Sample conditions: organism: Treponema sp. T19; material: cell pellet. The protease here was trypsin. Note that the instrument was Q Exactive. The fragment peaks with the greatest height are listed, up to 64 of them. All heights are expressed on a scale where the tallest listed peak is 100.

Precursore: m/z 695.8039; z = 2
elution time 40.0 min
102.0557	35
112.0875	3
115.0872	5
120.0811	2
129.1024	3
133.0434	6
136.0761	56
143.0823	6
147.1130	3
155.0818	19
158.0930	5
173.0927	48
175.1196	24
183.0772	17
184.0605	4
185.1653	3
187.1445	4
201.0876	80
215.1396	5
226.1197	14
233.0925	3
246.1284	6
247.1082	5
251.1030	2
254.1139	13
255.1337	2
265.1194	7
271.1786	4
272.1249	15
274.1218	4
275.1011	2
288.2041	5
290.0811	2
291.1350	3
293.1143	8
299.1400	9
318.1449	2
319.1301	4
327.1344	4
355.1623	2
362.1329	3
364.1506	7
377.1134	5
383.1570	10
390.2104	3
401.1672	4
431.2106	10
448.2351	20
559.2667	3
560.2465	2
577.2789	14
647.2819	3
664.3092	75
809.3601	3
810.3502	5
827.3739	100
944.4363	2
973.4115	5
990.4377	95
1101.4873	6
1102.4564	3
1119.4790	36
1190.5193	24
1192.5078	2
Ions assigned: 102.0557: a1+ | 112.0875: imm. R-NH3 | 115.0872: internal AA-CO | 133.0434: imm. C(cam) | 136.0761: imm. Y | 143.0823: internal AA | 158.0930: y1-NH3+ | 173.0927: a2+ | 175.1196: y1+ | 183.0772: b2-H2O+ | 201.0876: b2+ | 233.0925: internal YS-H2O | 246.1284: internal C(cam)L-CO | 251.1030: internal YS | 254.1139: b3-H2O+ | 265.1194: internal EY-CO | 271.1786: y2-NH3+ | 272.1249: b3+ | 274.1218: internal C(cam)L | 275.1011: internal EY-H2O | 288.2041: y2+ | 290.0811: internal EC(cam) | 293.1143: internal EY | 299.1400: internal YY-CO | 327.1344: internal YY | 364.1506: internal AEY | 377.1134: internal SEC(cam) | 383.1570: b4-H2O+ | 401.1672: b4+ | 431.2106: y3-NH3+ | 448.2351: y3+ | 559.2667: y4-H2O+ | 560.2465: y8++ | 577.2789: y4+ | 647.2819: y5-NH3+ | 664.3092: y5+ | 809.3601: y6-H2O+ | 810.3502: y6-NH3+ | 827.3739: y6+ | 973.4115: y7-NH3+ | 990.4377: y7+ | 1102.4564: y8-NH3+ | 1119.4790: y8+ | 1190.5193: y9+
Possible peptides:
- EAAEYYSEC(cam)LR	0.99
PTMs: carbamidomethylation on C9
Calculated mass: 1389.5871 Da
Error: +4.4 ppm
Share of listed intensity explained: 90%
Bond coverage: 9 of 10
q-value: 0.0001
Source protein: Tetratricopeptide repeat protein (HMPREF9195_00105, A0AA87NNY9)
Observed mass: 1389.593 Da